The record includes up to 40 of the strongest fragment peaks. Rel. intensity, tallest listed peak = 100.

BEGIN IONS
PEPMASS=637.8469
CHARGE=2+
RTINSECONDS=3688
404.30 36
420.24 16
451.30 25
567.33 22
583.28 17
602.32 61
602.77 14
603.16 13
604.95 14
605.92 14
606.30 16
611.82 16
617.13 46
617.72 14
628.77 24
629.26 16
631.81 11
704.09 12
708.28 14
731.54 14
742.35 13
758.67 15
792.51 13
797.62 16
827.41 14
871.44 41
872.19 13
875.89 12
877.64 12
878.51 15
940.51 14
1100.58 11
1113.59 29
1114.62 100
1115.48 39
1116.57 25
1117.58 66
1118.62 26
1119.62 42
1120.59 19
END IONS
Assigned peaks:
* 708.28 = y5
* 871.44 = y6 +Y
* 404.30 = b1 +[TMTpro]-V
* 567.33 = b2 +Y
* 827.41 = b4 +PY
* 940.51 = b5 +L
* 1100.58 = b6 +C[Carbamidomethyl]
* 628.77 = parent-18^2
Peptide call: [TMTpro]-VYPYLC[Carbamidomethyl]R
Confidence in the match: 98%
Lower-ranked matches: none
Modified residues: a TMTpro tag on the N-terminus and carbamidomethylation on C6
Mass error: -1.7 ppm
Explained intensity: 19%
Backbone bonds with an ion: 5 of 6
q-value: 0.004
Protein match: DNA replication licensing factor MCM6 (MCM6, Q14566)
Residues: 86-92
Taxon: Homo sapiens
Order taken from the database: P3-Y4

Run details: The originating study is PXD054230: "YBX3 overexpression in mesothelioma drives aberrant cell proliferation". Taxon: Homo sapiens. The sample: material: cultured cells; mixed conditions: mesothelioma patient-derived cell lines 7T, 8T, 13T and healthy primary control cells. Digestion enzyme: trypsin. The instrument was Orbitrap Fusion Lumos, and the fragmentation method was CID. Low-resolution MS/MS; allow 0.5 m/z on fragment masses.